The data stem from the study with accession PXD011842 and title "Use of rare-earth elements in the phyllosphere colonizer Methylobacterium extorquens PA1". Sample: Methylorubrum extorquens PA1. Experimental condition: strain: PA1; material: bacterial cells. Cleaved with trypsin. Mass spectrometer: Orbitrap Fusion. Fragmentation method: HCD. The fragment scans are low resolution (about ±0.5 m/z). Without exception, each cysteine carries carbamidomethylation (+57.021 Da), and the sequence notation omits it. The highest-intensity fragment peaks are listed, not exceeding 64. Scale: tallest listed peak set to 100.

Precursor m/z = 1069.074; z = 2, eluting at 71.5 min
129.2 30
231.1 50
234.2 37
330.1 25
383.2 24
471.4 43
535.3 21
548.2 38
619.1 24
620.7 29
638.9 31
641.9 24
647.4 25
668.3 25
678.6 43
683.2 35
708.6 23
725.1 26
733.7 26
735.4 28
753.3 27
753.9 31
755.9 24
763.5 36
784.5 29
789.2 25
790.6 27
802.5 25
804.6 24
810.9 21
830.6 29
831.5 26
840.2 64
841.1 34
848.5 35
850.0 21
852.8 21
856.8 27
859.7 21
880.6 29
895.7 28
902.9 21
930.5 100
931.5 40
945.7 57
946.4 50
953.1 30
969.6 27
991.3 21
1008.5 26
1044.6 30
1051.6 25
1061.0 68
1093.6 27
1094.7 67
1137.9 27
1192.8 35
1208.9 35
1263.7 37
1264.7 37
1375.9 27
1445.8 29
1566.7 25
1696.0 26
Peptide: MVVLSTDKAVYPINAMGLSK, secure, 99%
Chemical formula: C95H161N23O28S2 | Backbone bonds with an ion: 10 of 19 | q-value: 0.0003 | Organism: Methylorubrum extorquens | Measured neutral mass: 2136.133 Da | Stretches of unproven order: M1-V2, L4-S5, D7-K8, P12-A15, M16-L18, S19-K20
Explained peaks:
* 930.5 = y9
* 1061.0 = precursor-NH3 2+
* 945.7 = b9
* 231.1 = b2
* 931.5 = y9 isotope
* 234.2 = y2
* 1263.7 = y12
* 1264.7 = y12 isotope
* 1192.8 = y11
* 753.9 = y14 2+
* 129.2 = y1-H2O
* 1044.6 = b10
* 1093.6 = y10
* 330.1 = b3
* 804.6 = y15 2+
* 535.3 = y5